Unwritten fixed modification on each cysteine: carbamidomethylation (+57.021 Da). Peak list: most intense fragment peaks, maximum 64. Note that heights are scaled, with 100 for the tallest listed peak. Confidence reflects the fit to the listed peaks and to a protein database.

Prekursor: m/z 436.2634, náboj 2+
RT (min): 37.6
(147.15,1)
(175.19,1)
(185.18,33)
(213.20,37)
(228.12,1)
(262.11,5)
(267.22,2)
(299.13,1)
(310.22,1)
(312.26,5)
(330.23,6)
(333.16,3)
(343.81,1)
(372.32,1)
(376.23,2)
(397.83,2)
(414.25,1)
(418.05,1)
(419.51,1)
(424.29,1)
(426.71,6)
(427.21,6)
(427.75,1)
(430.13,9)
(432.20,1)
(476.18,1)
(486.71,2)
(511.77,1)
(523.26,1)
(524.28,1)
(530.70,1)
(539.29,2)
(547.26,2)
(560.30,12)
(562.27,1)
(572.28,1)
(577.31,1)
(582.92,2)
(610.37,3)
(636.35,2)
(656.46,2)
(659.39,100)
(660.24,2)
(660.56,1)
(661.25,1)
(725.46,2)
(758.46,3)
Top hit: LVVQVADK (0.99)
Modifications: none
Calculated mass: 870.5175 Da
Mass error: -6.0 ppm
Cleavages seen: 6 of 7
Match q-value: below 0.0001
Source protein: Proteasome alpha-type subunits domain-containing protein (AB1Y20_015316, A0AB34JZS9)
Position in protein: 108-115
Taxon: Prymnesium parvum
Neutral mass: 870.512 Da
Peaks accounted for: a2 (185.18); b2 (213.20); y2 (262.11); b3 (312.26); y6 2+ (330.23); y3 (333.16); parent-H2O 2+ (427.21); b5 (539.29); y5 (560.30); b6 (610.37); y6 (659.39); y6 M+1 (660.24); b7 (725.46); y7 (758.46)

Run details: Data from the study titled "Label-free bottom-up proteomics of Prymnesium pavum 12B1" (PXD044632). Sample: Prymnesium parvum. Sample details: strain: 12B1; material: lyophilized cell pellet; extract: tryptic peptides (urea/SDS lysate). The proteins were cleaved with trypsin. The instrument was Orbitrap Fusion, and the fragmentation method was CID. Fragments were measured at unit resolution, so match them within 0.5 m/z.